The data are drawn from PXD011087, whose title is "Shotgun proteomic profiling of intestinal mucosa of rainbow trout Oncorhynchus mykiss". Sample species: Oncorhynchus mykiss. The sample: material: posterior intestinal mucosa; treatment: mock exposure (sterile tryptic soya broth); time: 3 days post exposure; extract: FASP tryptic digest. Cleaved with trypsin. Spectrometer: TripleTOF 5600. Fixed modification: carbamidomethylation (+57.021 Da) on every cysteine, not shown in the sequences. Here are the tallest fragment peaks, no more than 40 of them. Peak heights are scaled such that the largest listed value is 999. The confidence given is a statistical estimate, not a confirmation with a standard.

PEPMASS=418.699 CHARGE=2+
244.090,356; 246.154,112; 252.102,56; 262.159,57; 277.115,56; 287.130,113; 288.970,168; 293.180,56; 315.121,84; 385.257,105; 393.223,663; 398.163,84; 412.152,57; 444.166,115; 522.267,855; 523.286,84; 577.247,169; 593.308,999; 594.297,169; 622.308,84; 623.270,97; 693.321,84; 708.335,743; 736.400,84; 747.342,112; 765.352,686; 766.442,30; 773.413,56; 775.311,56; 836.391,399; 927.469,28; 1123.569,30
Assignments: 246.154 [y2+]; 393.223 [y3+]; 522.267 [y4+]; 593.308 [y5+]; 708.335 [y6+]; 765.352 [y7+]; 244.090 [b3+]; 444.166 [b5+]; 747.342 [y7-H2O+]; 836.391 [parent+]; 277.115 [EF internal]
Candidate: AGDAEFAR
ID confidence: 99%
Mods: none
Matched intensity: 74%
Backbone bonds with an ion: 6 of 7
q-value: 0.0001
Measured neutral mass: 835.383 Da
Order not fixed by the main ion series: A7-R8